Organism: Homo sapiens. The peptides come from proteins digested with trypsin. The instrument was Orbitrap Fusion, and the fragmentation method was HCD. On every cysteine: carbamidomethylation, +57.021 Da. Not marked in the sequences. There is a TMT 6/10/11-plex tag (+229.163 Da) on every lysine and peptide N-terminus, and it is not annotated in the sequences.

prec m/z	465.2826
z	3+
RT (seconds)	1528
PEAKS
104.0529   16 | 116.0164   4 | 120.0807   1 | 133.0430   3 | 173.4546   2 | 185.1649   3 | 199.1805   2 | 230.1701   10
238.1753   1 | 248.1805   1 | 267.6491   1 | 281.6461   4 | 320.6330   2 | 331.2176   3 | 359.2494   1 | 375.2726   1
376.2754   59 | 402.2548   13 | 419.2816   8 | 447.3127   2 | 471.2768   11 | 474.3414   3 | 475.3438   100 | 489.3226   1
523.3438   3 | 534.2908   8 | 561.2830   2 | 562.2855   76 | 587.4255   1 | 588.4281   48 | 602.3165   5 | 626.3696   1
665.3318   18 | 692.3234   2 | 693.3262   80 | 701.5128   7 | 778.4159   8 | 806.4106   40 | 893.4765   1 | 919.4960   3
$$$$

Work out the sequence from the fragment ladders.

Precursor m/z 465.2826 at 3+ works out to 1392.826 Da neutral mass.

y ions read from the C-terminal end; the starting point is water plus a proton (19.018):
y1 376.2754: +357.2576 = K(+229.16)
y2 475.3438: +99.0684 = V
y3 588.4281: +113.0843 = L/I
y4 701.5128: +113.0847 = L/I
The last y ion falls 692.32 short of MH+, which corresponds to a gap (residues unknown)

b ladder, read from the N-terminal end, beginning with a proton (1.007):
b1 331.2176: +330.2103 = T with the terminal +229.16
b2 402.2548: +71.0372 = A
b3 562.2855: +160.0307 = C(+57.02)
b4 693.3262: +131.0407 = M
b5 806.4106: +113.0844 = L/I
b6 919.4960: +113.0854 = L/I
Mass difference, last b ion to MH+ minus H2O: 456.33 = possibly K(+229.16) + V (order not shown)

The peptide in the match is TACMLIVK, at 1392.824 Da by calculation. The ladders do not distinguish L from I.

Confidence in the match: confident, 99%
Interpreted peaks: 475.34 = y2 | 693.33 = b4 | 562.29 = b3 | 376.28 = y1 | 588.43 = y3 | 806.41 = b5 | 665.33 = a4 | 104.05 = imm(M) | 402.25 = b2 | 230.17 = cleaved tag | 534.29 = a3 | 778.42 = a5 | 701.51 = y4 | 133.04 = imm(C(cam)) | 331.22 = b1 | 919.50 = b6 | 359.25 = y1-NH3 | 238.18 = y2^2